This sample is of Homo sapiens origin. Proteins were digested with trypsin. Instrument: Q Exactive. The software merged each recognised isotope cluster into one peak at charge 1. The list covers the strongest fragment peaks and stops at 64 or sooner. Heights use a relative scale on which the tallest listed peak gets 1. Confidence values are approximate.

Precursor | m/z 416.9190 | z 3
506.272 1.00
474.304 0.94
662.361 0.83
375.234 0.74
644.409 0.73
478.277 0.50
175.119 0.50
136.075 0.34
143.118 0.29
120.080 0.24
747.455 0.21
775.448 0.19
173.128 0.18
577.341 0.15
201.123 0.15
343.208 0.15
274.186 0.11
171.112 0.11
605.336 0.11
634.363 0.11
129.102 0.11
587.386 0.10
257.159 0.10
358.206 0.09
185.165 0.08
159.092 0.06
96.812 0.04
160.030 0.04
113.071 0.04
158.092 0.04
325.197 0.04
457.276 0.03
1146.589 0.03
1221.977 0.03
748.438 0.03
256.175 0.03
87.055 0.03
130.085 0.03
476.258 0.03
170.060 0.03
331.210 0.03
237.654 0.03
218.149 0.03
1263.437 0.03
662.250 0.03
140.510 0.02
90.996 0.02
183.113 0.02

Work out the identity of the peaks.
y(1) 175.12
y(2) 274.19
y(3) 375.23
y(4) 474.30
y(4)++ 237.65
y(5) 587.39
y(6) 644.41
b(2) 256.18
b(3) 343.21
b(4) 506.27
b(5) 605.34
b(6) 662.36
b(7) 775.45
y(1)-NH3 158.09
y(2)-NH3 257.16
y(3)-NH3 358.21
y(4)-NH3 457.28
b(2)-NH3++ 120.08
b(3)-H2O 325.20
a(4) 478.28
a(5) 577.34
a(6) 634.36
a(7) 747.46
internal GL-CO 143.12
internal GL 171.11
internal VT-CO 173.13
internal VT-H2O 183.11
internal VT 201.12
immonium Y 136.08

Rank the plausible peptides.
RVSYVGLVTVR
Match confidence: 99%
Not ruled out: none found

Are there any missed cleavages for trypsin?
1; cleavage was missed after R1.